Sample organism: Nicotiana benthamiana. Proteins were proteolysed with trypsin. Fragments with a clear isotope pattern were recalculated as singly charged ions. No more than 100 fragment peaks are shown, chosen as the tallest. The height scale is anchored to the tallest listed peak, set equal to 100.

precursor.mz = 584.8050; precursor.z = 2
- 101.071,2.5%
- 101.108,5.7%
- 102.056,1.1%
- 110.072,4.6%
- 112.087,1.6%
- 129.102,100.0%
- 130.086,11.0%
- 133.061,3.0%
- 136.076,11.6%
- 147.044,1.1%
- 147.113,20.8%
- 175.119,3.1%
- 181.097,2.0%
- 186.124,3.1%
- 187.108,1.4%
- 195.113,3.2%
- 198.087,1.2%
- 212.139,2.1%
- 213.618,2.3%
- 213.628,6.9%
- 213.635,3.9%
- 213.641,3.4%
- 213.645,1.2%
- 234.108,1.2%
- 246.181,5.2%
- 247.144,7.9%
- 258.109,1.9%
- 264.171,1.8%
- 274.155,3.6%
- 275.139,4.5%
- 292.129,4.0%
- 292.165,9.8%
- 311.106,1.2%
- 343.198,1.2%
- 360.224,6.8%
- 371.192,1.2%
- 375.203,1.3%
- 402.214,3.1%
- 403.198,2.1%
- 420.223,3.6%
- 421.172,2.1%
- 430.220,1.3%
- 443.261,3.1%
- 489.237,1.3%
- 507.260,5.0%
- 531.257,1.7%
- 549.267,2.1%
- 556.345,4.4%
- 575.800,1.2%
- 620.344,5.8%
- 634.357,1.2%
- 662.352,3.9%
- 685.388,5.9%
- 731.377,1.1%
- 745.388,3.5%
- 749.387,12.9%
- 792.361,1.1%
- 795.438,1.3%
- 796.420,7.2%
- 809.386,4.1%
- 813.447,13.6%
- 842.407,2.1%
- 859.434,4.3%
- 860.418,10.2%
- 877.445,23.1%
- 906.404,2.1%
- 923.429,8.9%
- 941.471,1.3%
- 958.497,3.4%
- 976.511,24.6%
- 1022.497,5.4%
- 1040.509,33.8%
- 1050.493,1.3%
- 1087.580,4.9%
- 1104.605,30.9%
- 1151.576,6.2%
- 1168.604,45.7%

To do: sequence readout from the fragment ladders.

The 2+ precursor at m/z 584.8050 corresponds to a neutral mass of 1167.595 Da.

y-ion ladder, read starting at the C-terminus, from H2O plus a proton (19.018):
y1 147.113: +128.095 = K
y2 246.181: +99.068 = V
y3 360.224: +114.043 = N
y4 507.260: +147.036 = M(+15.99)
y5 620.344: +113.084 = L/I
y6 749.387: +129.043 = E
y7 877.445: +128.058 = Q
y8 1040.509: +163.064 = Y
Remaining mass between the last y ion and MH+: 128.09 = K

b series from the N-terminal end, starting value H+ (1.007):
b2 292.165: +291.158 = a gap (could be K + Y, in either order)
b3 420.223: +128.058 = Q
b4 549.267: +129.044 = E
b5 662.352: +113.085 = L/I
b6 809.386: +147.034 = M(+15.99)
b7 923.429: +114.043 = N
b8 1022.497: +99.068 = V
What remains between the final b ion and the whole peptide (MH+, less water)? 128.10 = K

The matched sequence, KYQELM[Oxidation]NVK, has a theoretical mass of 1167.596 Da. Caveat: nothing in these steps tells L from I.

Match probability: 99%
Fragment ions: immonium Q = 101.071; a1 = 101.108; immonium E = 102.056; y1-H2O = 129.102; y1-NH3 = 130.086; immonium Y = 136.076; y1 = 147.113; y2 = 246.181; internal-QE = 258.109; a2 = 264.171; b2-H2O = 274.155; b4^2+ = 275.139; internal-YQ = 292.129; b2 = 292.165; y3-NH3 = 343.198; y3 = 360.224; internal-QEL = 371.192; b3-H2O = 402.214; b3-NH3 = 403.198; b3 = 420.223; internal-YQE = 421.172; y7-H2O^2+ = 430.220; y4-CH4SO = 443.261; y4 = 507.260; b4-H2O = 531.257; b4 = 549.267; y5-CH4SO = 556.345; prec-H2O^2+ = 575.800; y5 = 620.344; a5 = 634.357; b5 = 662.352; y6-CH4SO = 685.388; y6-H2O = 731.377; b6-CH4SO = 745.388; y6 = 749.387; b6-NH3 = 792.361; b6 = 809.386; y7-CH4SO = 813.447; y7-H2O = 859.434; y7-NH3 = 860.418; y7 = 877.445; b7-NH3 = 906.404; b7 = 923.429; b8-CH4SO = 958.497; y8-CH4SO = 976.511; b8 = 1022.497; y8 = 1040.509; prec = 1168.604